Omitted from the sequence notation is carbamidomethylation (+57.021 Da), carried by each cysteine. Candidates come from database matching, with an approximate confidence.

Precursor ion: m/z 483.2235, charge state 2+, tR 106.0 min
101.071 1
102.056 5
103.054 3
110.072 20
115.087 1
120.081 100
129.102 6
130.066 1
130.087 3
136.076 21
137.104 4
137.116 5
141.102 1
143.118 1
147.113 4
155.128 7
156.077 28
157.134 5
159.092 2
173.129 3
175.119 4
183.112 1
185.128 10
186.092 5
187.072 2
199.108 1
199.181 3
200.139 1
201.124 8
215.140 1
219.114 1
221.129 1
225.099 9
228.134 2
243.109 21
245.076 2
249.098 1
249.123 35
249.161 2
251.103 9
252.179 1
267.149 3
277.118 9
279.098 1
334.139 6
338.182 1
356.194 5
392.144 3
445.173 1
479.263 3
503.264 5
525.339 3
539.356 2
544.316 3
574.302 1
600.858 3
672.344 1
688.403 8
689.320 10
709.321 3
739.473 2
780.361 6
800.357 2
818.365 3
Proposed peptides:
1. FEN[Deamidated]AFLSH (very high, 99%)
PTMs: deamidation on N3; Chemical formula: C45H60N10O14; Calculated mass: 964.4290 Da; Measured neutral mass: 964.432 Da
Marked peaks: {"102.06": "imm. E", "110.07": "imm. H", "120.08": "imm. F", "156.08": "y1", "173.13": "internal-LS-CO", "183.11": "internal-LS-H2O", "187.07": "internal-N[Deamidated]A", "201.12": "internal-LS", "219.11": "internal-AF", "225.10": "y2-H2O", "243.11": "y2", "245.08": "internal-EN[Deamidated]", "249.12": "a2", "277.12": "b2", "334.14": "internal-N[Deamidated]AF", "338.18": "y3-H2O", "356.19": "y3", "392.14": "b3", "445.17": "b4-H2O", "503.26": "y4", "574.30": "y5", "689.32": "y6", "800.36": "y7-H2O", "818.37": "y7"}

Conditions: Source organism: Homo sapiens. The sample: material: formalin-fixed paraffin-embedded tumor tissue; clinical group: diffuse large B-cell lymphoma; mixed: patient tumor and super-SILAC cell line standard; extract: tryptic peptides, strong anion exchange fractionation. Peptide fragmentation: HCD.